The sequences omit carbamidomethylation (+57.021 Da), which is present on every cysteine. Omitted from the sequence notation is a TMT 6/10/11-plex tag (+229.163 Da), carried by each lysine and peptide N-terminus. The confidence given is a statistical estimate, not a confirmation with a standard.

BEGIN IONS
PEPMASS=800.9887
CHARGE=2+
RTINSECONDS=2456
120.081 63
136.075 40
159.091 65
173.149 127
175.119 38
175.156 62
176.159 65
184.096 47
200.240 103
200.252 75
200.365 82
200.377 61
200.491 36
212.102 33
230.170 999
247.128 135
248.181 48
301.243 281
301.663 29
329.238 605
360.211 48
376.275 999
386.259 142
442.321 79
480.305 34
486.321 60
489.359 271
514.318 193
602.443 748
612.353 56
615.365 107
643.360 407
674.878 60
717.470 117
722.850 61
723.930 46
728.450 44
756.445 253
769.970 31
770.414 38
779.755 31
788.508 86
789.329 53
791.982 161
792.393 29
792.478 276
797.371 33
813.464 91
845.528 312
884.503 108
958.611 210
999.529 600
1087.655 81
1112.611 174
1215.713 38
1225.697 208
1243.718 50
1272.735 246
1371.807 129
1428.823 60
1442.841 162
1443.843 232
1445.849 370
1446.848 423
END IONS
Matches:
1. VGQELGADIIK (0.99)
Molecular formula: C66[13C]8H127N15[15N]2O21
Theoretical neutral mass: 1599.9602 Da
Error: +1.7 ppm
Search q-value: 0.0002
Taxon: Oceanidesulfovibrio marinus
Neutral mass: 1599.963 Da
Order not fixed by the main ion series: none
Ion assignments: 230.170 tag ion, 301.243 a1, 329.238 b1, 376.275 y1, 386.259 b2, 486.321 a3, 489.359 y2, 514.318 b3, 602.443 y3, 615.365 a4, 643.360 b4, 717.470 y4, 728.450 a5, 756.445 b5, 788.508 y5, 791.982 prec-H2O++, 792.478 prec-NH3++, 813.464 b6, 845.528 y6, 884.503 b7, 958.611 y7, 999.529 b8, 1087.655 y8, 1112.611 b9, 1215.713 y9, 1225.697 b10, 1272.735 y10

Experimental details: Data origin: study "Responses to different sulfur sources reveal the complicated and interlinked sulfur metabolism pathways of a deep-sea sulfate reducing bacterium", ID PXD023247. Organism of origin: Oceanidesulfovibrio marinus. Experimental condition: run type: fraction series; strain: CS1; material: cells. Digest: trypsin. Instrument: Q Exactive Plus; fragmentation: HCD.